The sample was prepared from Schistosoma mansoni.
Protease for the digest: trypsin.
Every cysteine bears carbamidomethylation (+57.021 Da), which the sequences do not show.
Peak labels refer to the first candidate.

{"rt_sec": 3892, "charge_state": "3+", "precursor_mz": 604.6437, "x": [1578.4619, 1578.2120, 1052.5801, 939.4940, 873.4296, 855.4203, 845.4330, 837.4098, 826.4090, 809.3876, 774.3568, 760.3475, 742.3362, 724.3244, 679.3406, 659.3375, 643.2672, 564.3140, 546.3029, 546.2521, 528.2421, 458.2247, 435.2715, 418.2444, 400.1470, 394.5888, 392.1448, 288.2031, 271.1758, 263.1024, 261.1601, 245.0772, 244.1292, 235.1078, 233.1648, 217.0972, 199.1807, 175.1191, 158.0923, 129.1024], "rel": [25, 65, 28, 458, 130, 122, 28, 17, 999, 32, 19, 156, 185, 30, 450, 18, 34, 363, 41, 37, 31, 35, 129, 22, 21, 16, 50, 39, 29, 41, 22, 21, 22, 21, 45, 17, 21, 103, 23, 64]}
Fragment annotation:
| m/z | ion |
|---|---|
| 175.1191 | y1 |
| 288.2031 | y2 |
| 435.2715 | y3 |
| 564.3140 | y4 |
| 679.3406 | y5 |
| 826.4090 | y6 |
| 939.4940 | y7 |
| 1052.5801 | y8 |
| 458.2247 | b4 |
| 760.3475 | b8 |
| 873.4296 | b9 |
| 158.0923 | y1-17 |
| 271.1758 | y2-17 |
| 418.2444 | y3-17 |
| 546.3029 | y4-18 |
| 809.3876 | y6-17 |
| 742.3362 | b8-18 |
| 855.4203 | b9-18 |
| 845.4330 | a9 |
| 233.1648 | int IF-28 |
| 235.1078 | int FD-28 |
| 244.1292 | int DK |
| 245.0772 | int DE |
| 261.1601 | int IF |
| 263.1024 | int FD |
| 392.1448 | int FDE |
Suggested sequence: VDKDGSGTIIFDEFLR
Reliability: near certain
Modified residues: none; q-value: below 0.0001; Precursor neutral mass: 1810.909 Da